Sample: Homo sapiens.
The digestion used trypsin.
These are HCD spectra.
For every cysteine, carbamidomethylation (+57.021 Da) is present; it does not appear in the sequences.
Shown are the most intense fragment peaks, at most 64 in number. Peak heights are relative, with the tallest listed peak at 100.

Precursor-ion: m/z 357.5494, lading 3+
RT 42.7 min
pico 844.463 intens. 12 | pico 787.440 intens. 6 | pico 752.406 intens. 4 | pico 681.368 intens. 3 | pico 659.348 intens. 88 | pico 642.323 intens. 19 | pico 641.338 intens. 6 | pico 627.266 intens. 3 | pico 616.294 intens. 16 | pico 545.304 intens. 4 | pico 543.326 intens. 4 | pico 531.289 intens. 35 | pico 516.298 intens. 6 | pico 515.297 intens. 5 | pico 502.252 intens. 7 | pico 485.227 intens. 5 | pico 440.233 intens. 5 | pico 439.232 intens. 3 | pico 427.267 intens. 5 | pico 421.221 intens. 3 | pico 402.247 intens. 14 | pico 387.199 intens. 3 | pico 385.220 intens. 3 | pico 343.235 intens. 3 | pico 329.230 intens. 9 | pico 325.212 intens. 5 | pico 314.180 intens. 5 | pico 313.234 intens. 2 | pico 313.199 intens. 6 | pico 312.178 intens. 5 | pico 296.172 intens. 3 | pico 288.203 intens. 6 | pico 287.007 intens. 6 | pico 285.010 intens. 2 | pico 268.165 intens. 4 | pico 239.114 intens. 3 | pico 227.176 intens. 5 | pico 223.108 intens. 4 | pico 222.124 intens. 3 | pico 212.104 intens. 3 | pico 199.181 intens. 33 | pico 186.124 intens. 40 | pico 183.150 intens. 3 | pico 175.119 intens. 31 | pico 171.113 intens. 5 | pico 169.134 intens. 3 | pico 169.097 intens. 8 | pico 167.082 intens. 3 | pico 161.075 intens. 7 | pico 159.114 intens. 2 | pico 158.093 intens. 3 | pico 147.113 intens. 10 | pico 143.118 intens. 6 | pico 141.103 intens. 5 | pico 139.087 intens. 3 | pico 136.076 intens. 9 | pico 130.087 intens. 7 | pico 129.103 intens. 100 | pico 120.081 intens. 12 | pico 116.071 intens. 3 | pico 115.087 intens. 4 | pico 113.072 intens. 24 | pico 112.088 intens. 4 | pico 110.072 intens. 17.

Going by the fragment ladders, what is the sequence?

The precursor is at m/z 357.5494, its charge is 3+, and its neutral mass is 1069.626 Da.

For the y series, read from the C-terminus and start from water plus a proton (19.018):
y1 175.119: +156.101 = R
y2 288.203: +113.084 = L/I
y3 402.247: +114.044 = N
y4 531.289: +129.042 = E
y5 659.348: +128.059 = Q
y6 787.440: +128.092 = K
y7 844.463: +57.023 = G
From the last y ion to the whole peptide (MH+): 226.17 = possibly L/I + L/I

The steps fix (226.17 Da)GKQENLR, where a mass stands for residues that they leave open. L is written for L/I.

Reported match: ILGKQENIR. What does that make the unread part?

226.17: IL, 226.168 by calculation
The peptide's calculated mass is 1069.624 Da.

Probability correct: 99%
Ions assigned:
| m/z | ion |
|---|---|
| 175.119 | y1+ |
| 288.203 | y2+ |
| 402.247 | y3+ |
| 531.289 | y4+ |
| 659.348 | y5+ |
| 787.440 | y6+ |
| 844.463 | y7+ |
| 227.176 | b2+ |
| 158.093 | y1-NH3+ |
| 385.220 | y3-NH3+ |
| 641.338 | y5-H2O+ |
| 642.323 | y5-NH3+ |
| 199.181 | a2+ |
| 427.267 | internal LGKQ |
| 112.088 | imm R-NH3 |